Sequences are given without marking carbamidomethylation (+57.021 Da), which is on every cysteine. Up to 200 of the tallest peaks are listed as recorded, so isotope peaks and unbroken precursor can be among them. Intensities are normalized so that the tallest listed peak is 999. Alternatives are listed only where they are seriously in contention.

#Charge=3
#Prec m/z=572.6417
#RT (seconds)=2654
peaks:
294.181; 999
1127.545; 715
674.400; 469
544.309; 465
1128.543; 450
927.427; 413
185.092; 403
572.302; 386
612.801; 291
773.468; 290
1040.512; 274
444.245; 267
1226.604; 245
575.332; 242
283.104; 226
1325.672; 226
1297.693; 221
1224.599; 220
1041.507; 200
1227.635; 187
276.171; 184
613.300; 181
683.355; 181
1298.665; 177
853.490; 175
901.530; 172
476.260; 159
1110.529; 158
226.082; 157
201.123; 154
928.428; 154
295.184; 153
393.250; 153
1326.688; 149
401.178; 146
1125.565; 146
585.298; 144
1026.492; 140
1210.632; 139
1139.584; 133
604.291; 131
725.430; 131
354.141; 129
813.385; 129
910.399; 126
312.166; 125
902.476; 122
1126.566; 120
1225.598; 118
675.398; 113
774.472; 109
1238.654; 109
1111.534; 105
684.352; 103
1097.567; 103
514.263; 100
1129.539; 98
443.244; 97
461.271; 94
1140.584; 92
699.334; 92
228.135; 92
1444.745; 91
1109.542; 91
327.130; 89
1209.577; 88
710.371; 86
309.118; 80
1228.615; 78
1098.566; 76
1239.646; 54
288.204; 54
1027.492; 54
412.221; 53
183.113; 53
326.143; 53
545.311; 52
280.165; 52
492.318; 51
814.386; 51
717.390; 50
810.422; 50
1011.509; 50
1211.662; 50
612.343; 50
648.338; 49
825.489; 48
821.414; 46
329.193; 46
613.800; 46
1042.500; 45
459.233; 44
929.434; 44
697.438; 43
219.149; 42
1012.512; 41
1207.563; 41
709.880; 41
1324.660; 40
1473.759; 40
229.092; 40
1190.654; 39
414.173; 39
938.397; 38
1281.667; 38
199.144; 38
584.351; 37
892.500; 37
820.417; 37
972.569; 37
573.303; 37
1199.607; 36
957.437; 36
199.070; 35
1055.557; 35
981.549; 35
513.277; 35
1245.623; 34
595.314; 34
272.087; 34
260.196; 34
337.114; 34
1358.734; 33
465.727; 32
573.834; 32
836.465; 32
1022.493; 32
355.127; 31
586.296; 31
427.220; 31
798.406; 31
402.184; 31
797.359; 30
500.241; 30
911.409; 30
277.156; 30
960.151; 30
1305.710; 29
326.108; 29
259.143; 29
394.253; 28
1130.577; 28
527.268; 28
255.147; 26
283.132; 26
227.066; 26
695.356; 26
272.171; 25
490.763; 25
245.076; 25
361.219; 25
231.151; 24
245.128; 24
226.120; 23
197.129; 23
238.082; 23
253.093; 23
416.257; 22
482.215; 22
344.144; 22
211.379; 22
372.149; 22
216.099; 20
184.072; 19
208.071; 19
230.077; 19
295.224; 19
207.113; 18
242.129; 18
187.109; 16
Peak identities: 294.181 y2 +FK, 393.250 y3 +V, 197.129 y3^2+, 492.318 y4 +V, 1190.654 y10, 709.880 y12^2+ +NN, 185.092 b2 +PS, 412.221 b4 +LN, 490.763 b9^2+, 1224.599 b11 +ED, 612.801 b11^2+, 276.171 y2-H2O, 277.156 y2-NH3, 280.165 b3-H2O, 1207.563 b11-NH3, 604.291 b11-NH3^2+, 295.184 y2 isotope, 394.253 y3 isotope, 613.300 b11^2+ isotope, 613.800 b11^2+ 2nd isotope, 1225.598 b11 isotope
Ranked matches: {"PSLNNNAIREDVVFK": 0.99}
Monoisotopic mass: 1714.9002 Da | Bonds covered: 8 of 14 | Source protein: EF-hand domain-containing protein (LMXM_15_1340, E9AQC6) | Residues: 2-16 | Taxon: Leishmania mexicana | Measured neutral mass: 1714.903 Da

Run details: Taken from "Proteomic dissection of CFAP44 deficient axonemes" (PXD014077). Material from Leishmania mexicana MHOM/GT/2001/U1103 was analysed. Experimental condition: strain: MHOM/GT/2001/U1103 Cas9 T7; material: flagellar skeletons (axonemes) of promastigotes; genotype: parental (Cas9 T7); extract: detergent- and salt-insoluble flagellar skeleton fraction. The protease here was trypsin. Acquired on Q Exactive with HCD.